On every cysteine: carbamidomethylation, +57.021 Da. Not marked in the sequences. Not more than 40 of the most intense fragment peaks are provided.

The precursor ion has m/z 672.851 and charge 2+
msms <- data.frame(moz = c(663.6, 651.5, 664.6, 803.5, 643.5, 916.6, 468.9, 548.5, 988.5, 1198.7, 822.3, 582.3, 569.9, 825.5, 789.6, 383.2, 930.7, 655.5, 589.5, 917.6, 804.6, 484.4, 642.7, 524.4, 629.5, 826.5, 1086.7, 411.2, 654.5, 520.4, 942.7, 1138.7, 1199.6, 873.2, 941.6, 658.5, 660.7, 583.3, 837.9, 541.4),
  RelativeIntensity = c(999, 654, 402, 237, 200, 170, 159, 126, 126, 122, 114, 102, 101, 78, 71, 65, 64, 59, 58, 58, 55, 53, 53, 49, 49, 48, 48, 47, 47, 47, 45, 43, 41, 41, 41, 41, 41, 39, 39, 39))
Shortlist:
1. (carb)-YSDFIRYPIK (fairly high)
PTMs: carbamylation on the N-terminus; Molecular formula: C64H93N15O17; Calculated mass: 1343.6874 Da; Share of listed intensity explained: 52%; Backbone bonds with an ion: 6 of 9
Peak annotations: [(468.9, "y7²⁺"), (520.4, "y4"), (569.9, "y9²⁺"), (651.5, "b5-H2O"), (658.5, "y5-H2O"), (663.6, "precursor-H2O²⁺"), (789.6, "y6"), (825.5, "b6"), (826.5, "b6 M+1"), (988.5, "b7"), (1138.7, "y9"), (1198.7, "b9"), (1199.6, "b9 M+1")]

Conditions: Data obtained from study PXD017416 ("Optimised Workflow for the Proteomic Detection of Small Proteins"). Species sampled: Bacillus subtilis subsp. subtilis str. 168. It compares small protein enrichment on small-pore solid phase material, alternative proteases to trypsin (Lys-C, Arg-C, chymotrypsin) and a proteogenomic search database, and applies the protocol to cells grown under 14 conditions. Conditions of this sample: strain: 168 trp+; material: cells; extract: Lys-C digest; method: LTQ Orbitrap Elite, CID. The protease here was trypsin. Fragmentation technique: CID. Expect fragment mass errors of up to 0.5 m/z.